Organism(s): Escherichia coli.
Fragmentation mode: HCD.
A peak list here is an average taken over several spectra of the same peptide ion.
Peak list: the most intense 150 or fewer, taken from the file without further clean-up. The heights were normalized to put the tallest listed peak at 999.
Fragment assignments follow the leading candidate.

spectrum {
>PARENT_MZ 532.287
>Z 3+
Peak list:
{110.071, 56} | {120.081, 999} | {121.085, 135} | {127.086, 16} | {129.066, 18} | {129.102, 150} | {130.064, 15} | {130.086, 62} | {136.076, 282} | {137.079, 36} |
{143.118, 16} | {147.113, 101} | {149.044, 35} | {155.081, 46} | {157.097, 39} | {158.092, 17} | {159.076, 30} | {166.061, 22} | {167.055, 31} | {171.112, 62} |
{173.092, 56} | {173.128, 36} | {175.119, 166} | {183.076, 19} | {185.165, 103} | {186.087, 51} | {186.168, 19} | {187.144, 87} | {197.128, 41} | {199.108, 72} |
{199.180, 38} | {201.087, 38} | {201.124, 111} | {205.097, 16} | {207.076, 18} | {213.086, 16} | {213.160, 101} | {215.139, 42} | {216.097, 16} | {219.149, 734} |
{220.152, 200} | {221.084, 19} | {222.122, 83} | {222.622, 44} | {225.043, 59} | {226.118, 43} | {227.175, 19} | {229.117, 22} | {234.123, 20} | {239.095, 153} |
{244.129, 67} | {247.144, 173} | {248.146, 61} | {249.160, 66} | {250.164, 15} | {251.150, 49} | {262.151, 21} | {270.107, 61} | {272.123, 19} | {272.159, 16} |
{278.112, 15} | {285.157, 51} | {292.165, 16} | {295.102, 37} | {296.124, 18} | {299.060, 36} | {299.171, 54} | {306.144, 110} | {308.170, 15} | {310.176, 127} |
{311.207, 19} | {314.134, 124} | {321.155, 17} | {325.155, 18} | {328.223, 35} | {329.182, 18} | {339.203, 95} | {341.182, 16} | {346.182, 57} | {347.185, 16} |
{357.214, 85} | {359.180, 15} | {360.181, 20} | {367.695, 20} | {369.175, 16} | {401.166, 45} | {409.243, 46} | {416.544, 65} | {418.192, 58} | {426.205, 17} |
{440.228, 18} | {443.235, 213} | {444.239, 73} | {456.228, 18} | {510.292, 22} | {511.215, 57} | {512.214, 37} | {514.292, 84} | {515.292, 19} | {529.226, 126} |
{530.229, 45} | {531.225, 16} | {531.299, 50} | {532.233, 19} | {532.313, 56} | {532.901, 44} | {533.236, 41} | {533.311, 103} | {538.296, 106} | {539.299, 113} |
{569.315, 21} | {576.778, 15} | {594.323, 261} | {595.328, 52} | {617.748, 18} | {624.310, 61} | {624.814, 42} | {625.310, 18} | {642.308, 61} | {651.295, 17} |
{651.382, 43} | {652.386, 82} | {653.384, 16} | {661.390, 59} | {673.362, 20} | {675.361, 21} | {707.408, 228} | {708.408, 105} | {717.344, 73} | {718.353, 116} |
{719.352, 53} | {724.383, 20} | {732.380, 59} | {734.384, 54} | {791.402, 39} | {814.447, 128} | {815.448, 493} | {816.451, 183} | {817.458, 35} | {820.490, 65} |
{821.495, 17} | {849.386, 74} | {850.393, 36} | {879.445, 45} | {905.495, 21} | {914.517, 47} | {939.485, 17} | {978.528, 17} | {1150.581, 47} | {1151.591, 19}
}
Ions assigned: 147.113: y1; 310.176: y2; 409.243: y3; 594.323: y5; 707.408: y6; 820.490: y7; 247.144: b2; 129.102: y1-18; 130.086: y1-17; 292.165: y2-18; 219.149: a2; 285.157: int(GQV); 296.124: int(PTD-18); 299.171: int(IGQ); 314.134: int(PTD); 329.182: int(SQI); 401.166: int(PTDS); 529.226: int(PTDSQ); 642.308: int(PTDSQI); 120.081: imm(F); 136.076: imm(Y); 121.085: imm(F) isotope; 137.079: imm(Y) isotope; 220.152: a2 isotope; 248.146: b2 isotope; 530.229: int(PTDSQ) isotope; 531.225: int(PTDSQ) 2nd isotope; 595.328: y5 isotope; 708.408: y6 isotope; 821.495: y7 isotope
Best candidate: FVPTDSQIIGQVYK
Est. probability: 0.99
Mods: none
Bonds covered: 7 of 13